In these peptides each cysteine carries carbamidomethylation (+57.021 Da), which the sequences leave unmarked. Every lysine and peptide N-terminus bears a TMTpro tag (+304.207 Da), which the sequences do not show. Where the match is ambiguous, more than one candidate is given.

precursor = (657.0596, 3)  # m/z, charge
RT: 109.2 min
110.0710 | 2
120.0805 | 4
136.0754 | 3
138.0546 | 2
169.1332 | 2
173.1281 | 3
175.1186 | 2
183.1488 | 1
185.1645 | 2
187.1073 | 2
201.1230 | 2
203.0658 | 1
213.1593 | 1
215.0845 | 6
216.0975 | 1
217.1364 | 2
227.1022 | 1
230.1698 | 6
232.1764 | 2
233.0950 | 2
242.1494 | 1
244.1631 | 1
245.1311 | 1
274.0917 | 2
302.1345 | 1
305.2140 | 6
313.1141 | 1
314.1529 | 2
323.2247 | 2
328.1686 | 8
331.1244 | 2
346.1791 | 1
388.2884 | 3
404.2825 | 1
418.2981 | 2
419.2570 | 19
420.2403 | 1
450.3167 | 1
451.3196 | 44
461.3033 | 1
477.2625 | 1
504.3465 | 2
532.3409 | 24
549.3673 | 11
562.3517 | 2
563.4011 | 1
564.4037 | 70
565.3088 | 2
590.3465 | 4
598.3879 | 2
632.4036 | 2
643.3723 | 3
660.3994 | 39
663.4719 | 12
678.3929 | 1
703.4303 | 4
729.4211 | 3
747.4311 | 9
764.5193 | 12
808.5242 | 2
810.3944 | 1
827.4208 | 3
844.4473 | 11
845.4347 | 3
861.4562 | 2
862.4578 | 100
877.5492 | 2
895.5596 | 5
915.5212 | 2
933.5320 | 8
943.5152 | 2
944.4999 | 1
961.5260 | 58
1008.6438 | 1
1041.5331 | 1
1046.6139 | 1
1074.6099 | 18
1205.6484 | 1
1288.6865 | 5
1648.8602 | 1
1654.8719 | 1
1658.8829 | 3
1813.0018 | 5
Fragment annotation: 451.3196 y1 +K, 564.4037 y2 +I, 663.4719 y3 +V, 764.5193 y4 +T, 895.5596 y5 +M, 1008.6438 y6 +L, 419.2570 b1 +N, 532.3409 b2 +L, 660.3994 b3 +Q, 747.4311 b4 +S, 862.4578 b5 +D, 961.5260 b6 +V, 1074.6099 b7 +L, 1205.6484 b8 +M, 877.5492 y5-H2O, 643.3723 b3-NH3, 729.4211 b4-H2O, 844.4473 b5-H2O, 845.4347 b5-NH3, 943.5152 b6-H2O, 944.4999 b6-NH3, 1288.6865 b9-H2O, 504.3465 a2, 632.4036 a3, 933.5320 a6, 1046.6139 a7, 173.1281 int(TV-CO), 185.1645 int(VL-CO), 201.1230 int(TV), 203.0658 int(SD), 213.1593 int(VL), 215.0845 int(MT-H2O), 216.0975 int(QS), 217.1364 int(LM-CO), 233.0950 int(MT), 242.1494 int(LQ), 245.1311 int(LM), 302.1345 int(SDV), 313.1141 int(QSD-H2O), 328.1686 int(LMT-H2O), 331.1244 int(QSD), 346.1791 int(LMT), 305.2140 whole tag
Likeliest peptide: NLQSDVLMTVIK
Match confidence: near certain
Mods: only the fixed ones
Chemical formula: C75[13C]14H155N17[15N]4O25S
Theoretical neutral mass: 1968.1575 Da
Error: -0.3 ppm
Backbone bonds with an ion: 11 of 11
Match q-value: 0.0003
Source protein: ATP-dependent DNA/RNA helicase DHX36 (Dhx36, Q8VHK9)
Location: 333-344
Species: Mus musculus
Measured neutral mass: 1968.157 Da
Stretches of unproven order: none
Looks chimeric with: DGLLPEDTFIVGYAR (3+, m/z 657.36): 175.1186 y1, 477.2625 b2, 565.3088 y5, 590.3465 b3, 678.3929 y6, 703.4303 b4, 1041.5331 y9

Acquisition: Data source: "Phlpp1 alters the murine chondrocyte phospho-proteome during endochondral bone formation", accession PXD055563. Species of origin: Mus musculus. Conditions of this sample: material: chondrocytes; extract: total protein (unenriched); fraction: 01. Protein cleavage by trypsin. What were the spectra measured on? Orbitrap Fusion Lumos.